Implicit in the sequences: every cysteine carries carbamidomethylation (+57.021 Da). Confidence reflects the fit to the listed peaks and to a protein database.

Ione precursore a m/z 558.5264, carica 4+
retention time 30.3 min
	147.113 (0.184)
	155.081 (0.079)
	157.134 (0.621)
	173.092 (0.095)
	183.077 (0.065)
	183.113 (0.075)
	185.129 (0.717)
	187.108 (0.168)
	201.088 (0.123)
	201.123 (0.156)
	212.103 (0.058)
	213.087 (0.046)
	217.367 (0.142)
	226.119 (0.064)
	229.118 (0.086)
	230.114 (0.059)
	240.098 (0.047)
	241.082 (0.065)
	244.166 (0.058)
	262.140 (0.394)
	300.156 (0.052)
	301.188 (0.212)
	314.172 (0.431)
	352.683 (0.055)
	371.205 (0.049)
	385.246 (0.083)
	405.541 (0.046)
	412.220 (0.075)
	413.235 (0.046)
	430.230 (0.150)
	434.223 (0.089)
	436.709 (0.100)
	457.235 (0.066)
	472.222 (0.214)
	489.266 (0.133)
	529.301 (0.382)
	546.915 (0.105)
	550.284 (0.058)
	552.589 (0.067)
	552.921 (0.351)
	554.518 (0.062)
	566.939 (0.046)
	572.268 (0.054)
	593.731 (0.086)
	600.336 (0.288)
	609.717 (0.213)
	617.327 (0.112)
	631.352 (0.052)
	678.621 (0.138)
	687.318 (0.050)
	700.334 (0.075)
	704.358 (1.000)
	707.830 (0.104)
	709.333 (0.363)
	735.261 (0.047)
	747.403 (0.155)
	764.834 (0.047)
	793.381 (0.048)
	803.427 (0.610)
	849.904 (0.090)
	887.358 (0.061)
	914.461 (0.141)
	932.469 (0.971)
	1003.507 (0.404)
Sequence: HGGPKDEERHVGDLGNVTADK 0.90
Chemical formula: C92H147N31O34 | Precursor mass error: +1.7 ppm | Share of listed intensity explained: 30% | Backbone bonds with an ion: 8 of 20 | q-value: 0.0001 | Measured neutral mass: 2230.076 Da | Order taken from the database: H1-H10, V11-G12, G15-N16, T18-A19
Ions assigned:
147.113 → y1
212.103 → internal GGP
262.140 → y2
352.683 → y7^2
434.223 → y4
472.222 → b13^3
566.939 → b16^3
572.268 → b10^2
704.358 → y7
707.830 → b13^2
849.904 → b16^2
914.461 → y9-H2O
932.469 → y9
Further peaks fit a co-eluting peptide: LAEVSQNIDK/2 at m/z 558.80, with b2 185.129, b3 314.172, y4 489.266, y5 617.327, y7 803.427, y9 1003.507

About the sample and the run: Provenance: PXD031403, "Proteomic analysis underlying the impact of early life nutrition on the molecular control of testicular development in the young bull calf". This one is from Bos taurus. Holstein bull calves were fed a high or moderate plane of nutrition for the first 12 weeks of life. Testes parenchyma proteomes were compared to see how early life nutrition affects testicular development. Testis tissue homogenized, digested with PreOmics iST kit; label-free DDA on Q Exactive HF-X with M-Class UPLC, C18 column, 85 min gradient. Conditions of this sample: material: testes parenchyma. Enzyme: trypsin. The data were collected using HCD fragmentation.